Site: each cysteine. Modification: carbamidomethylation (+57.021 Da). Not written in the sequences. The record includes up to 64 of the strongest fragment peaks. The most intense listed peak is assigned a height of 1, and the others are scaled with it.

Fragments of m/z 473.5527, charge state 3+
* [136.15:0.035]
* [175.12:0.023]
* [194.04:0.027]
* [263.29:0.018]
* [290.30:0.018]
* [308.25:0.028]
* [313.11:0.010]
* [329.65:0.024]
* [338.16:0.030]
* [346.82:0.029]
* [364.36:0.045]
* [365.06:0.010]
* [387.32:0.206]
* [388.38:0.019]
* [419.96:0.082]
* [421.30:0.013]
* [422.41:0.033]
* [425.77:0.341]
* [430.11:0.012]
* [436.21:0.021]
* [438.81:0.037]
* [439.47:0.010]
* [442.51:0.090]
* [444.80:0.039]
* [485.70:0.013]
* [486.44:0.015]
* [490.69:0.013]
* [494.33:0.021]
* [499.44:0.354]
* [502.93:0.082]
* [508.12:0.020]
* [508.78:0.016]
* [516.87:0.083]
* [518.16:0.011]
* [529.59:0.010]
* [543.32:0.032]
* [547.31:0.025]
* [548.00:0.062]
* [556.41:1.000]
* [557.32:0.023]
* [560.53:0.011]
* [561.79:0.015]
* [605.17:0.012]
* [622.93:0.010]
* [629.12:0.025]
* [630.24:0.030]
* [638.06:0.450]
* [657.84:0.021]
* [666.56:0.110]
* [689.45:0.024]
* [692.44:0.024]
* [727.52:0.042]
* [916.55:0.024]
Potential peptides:
- YGNSNRPSGVPDR | high, 98%
Theoretical neutral mass: 1417.6698 Da | Precursor mass error: -23.6 ppm | Matched intensity: 55% | Bond coverage: 7 of 12 | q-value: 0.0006 | Precursor neutral mass: 1417.636 Da | Termini: one end was not made by the enzyme | Order not shown by the fragments: Y1-S4, G9-V10, P11-D12
What each peak is: y1 175.12 | b6++ 346.82 | y7++ 364.36 | y3 387.32 | y3 isotope 388.38 | b4 422.41 | b8++ 438.81 | y8++ 442.51 | y9++ 499.44 | b10++ 516.87 | y5 543.32 | b11-H2O++ 556.41 | y6 630.24 | b6 692.44 | y7 727.52 | b9-NH3 916.55

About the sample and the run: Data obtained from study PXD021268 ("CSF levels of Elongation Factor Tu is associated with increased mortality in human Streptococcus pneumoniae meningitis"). Species: Homo sapiens. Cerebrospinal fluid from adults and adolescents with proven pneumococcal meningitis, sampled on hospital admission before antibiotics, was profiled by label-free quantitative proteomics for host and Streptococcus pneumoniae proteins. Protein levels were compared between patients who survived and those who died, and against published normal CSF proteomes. Recorded for this sample: material: cerebrospinal fluid; clinical group: pneumococcal meningitis; time: hospital admission, before antibiotics. The proteins had been digested by trypsin. Instrument: LTQ Orbitrap; fragmentation: CID. Fragments were measured at unit resolution, so match them within 0.5 m/z.